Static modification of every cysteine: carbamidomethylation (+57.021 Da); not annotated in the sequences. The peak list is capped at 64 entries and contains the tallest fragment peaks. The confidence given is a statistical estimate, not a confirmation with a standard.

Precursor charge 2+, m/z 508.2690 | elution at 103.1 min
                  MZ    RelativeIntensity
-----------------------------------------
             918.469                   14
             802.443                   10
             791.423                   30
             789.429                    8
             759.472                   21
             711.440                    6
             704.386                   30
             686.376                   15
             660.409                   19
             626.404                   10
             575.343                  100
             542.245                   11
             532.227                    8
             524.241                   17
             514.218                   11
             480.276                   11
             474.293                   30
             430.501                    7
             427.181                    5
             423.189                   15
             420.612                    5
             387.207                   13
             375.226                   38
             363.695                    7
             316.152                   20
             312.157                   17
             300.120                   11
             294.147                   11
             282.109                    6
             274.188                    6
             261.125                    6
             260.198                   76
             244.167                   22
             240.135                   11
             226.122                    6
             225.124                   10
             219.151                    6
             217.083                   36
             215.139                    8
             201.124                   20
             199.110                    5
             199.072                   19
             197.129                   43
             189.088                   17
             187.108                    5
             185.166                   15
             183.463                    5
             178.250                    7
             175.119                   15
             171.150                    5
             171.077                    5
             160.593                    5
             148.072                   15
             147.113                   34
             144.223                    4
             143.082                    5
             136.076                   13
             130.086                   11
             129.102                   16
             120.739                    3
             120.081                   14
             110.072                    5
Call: [Gln->pyro-Glu]-QLSETVDIK - confident, 99%
Mass error: +0.1 ppm | Share of listed intensity explained: 64% | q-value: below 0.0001 | Measured neutral mass: 1014.523 Da | Residues whose order the peaks leave open: Q1-L2
Interpreted peaks:
y1 +K: 147.113
y2 +I: 260.198
y3 +D: 375.226
y4 +V: 474.293
y5 +T: 575.343
y6 +E: 704.386
y7 +S: 791.423
b2 +[Gln->pyro-Glu]-QL: 225.124
b3 +S: 312.157
b5 +ET: 542.245
y1-H2O: 129.102
y1-NH3: 130.086
y6-H2O: 686.376
y7-H2O++: 387.207
b3-H2O: 294.147
b4-H2O: 423.189
b5-H2O: 524.241
a2: 197.129
internal-SE-CO: 189.088
internal-SE-H2O: 199.072
internal-LS: 201.124
internal-SE: 217.083
internal-TVD: 316.152

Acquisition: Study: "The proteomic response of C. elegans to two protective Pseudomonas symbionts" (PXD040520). The sample material stems from Caenorhabditis elegans. Experimental condition: material: whole body; genotype: wild type; treatment: Escherichia coli OP50 (control); time: 12 h post L4 (young adult); medium: peptone-free medium plates. The protease used was trypsin. The instrument was Orbitrap Fusion Lumos, and the fragmentation method was HCD.